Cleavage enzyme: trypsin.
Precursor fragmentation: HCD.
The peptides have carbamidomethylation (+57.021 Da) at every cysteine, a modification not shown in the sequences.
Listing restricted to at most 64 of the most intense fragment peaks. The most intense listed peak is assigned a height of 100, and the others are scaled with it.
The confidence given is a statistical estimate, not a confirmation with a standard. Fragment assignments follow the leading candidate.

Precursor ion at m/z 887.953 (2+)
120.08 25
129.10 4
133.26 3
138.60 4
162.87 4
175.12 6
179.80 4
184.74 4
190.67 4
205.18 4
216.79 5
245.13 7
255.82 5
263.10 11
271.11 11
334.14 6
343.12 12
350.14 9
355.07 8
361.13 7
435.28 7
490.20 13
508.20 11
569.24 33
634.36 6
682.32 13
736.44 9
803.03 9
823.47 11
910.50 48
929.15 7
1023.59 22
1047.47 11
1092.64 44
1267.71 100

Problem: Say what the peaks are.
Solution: 175.12 = y1+ +R, 435.28 = y3+ +LF, 736.44 = y6+ +TTV, 823.47 = y7+ +S, 910.50 = y8+ +S, 1023.59 = y9+ +L, 1267.71 = y11+ +PF, 634.36 = y11++, 263.10 = b2+ +FD, 350.14 = b3+ +S, 508.20 = b5+ +SA, 490.20 = b5-H2O+, 245.13 = internal PF, 361.13 = internal DSSA, 120.08 = imm F

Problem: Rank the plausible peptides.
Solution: FDSSAPFLSSTTVLFR (almost certain, 99%)

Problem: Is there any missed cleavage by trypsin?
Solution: None were missed.